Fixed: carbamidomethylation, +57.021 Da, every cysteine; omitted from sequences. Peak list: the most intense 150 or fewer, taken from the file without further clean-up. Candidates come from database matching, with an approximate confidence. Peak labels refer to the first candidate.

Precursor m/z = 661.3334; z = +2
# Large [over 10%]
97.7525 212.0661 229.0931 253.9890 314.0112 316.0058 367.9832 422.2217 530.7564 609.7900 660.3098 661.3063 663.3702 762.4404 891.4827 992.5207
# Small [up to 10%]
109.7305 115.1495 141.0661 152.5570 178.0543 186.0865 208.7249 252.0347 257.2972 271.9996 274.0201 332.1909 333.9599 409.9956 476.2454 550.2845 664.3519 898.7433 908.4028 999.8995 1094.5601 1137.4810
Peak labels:
  422.2217 y4
  550.2845 y5
  663.3702 y6
  332.1909 y6^2+
  762.4404 y7
  891.4827 y8
  992.5207 y9
  229.0931 b2
  212.0661 b2-17
Best hit: NNTTEVIQSTSK
Match confidence: 99%
Calculated monoisotopic mass: 1320.6521 Da
Cleavages seen: 7 of 11
Observed mass: 1320.652 Da
Order not fixed by the main ion series: S9-K12

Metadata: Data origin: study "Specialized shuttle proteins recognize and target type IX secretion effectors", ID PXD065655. The sample under study is from Flavobacterium johnsoniae. Sample details: strain: CJ1827 (streptomycin-resistant derivative of ATCC 17061); material: cell lysate; medium: Casitone Yeast Extract (CYE); extract: anti-GFP co-immunoprecipitation after DSSO cross-linking. Digested with trypsin. Spectra from Q Exactive Plus. Where isotope peaks gave a fragment's charge, it was converted to its singly charged m/z.